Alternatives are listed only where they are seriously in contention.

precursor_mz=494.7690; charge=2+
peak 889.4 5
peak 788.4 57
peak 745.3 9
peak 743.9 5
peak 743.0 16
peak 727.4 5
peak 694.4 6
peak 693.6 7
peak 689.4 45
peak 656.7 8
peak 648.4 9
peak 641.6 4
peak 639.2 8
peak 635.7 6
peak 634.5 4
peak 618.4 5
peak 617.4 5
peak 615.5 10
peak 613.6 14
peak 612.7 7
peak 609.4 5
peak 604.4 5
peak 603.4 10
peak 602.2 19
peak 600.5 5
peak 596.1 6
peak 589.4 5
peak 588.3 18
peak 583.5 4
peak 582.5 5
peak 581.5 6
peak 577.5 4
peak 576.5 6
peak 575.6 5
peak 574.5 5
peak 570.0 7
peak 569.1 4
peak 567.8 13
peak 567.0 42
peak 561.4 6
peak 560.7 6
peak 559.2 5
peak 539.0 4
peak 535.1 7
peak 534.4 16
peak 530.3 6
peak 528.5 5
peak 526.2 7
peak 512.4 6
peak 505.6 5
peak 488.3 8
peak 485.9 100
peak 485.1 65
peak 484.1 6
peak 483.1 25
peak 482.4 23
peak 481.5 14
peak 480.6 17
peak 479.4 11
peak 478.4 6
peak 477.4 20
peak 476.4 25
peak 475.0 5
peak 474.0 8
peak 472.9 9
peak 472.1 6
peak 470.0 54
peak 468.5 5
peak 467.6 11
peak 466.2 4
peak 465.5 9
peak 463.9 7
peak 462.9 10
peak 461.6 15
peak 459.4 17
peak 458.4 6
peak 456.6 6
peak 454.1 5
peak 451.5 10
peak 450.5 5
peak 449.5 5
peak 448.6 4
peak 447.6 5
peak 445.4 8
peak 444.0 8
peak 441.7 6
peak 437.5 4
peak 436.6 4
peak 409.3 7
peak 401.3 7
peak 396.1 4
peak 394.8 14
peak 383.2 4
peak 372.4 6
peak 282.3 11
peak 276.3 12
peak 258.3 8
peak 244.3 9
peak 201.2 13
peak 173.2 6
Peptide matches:
1. VTVTESQPK: confident
PTMs: none | Molecular formula: C42H73N11O16 | Calculated mass: 987.5237 Da | Error: -0.2 ppm | Intensity explained: 31% | Cleavages seen: 7 of 8 | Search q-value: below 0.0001 | Taxon: Magallana gigas | Order not shown by the fragments: P8-K9
Ions assigned:
p-H2O++	485.9
y7	788.4
y6	689.4
y5	588.3
y4	459.4
y7++	394.8
b2	201.2
b3-H2O	282.3
b7	745.3
y2	244.3
b4	401.3
b5	530.3
b5-H2O	512.4
a2	173.2
y3	372.4
y5 isotope	589.4
b7-H2O	727.4
b6	617.4
y8	889.4
b4-H2O	383.2

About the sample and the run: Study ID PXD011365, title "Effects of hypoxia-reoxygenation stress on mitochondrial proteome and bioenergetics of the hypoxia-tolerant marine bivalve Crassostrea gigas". Sample origin: Magallana gigas. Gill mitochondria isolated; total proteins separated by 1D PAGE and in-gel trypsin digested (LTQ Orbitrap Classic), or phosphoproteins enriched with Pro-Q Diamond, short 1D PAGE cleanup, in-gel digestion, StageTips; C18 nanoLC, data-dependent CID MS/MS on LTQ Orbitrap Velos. The sample: material: gill mitochondria; extract: phosphoprotein-enriched mitochondrial proteins. Digestion: trypsin. Fragment tolerance: 0.5 m/z.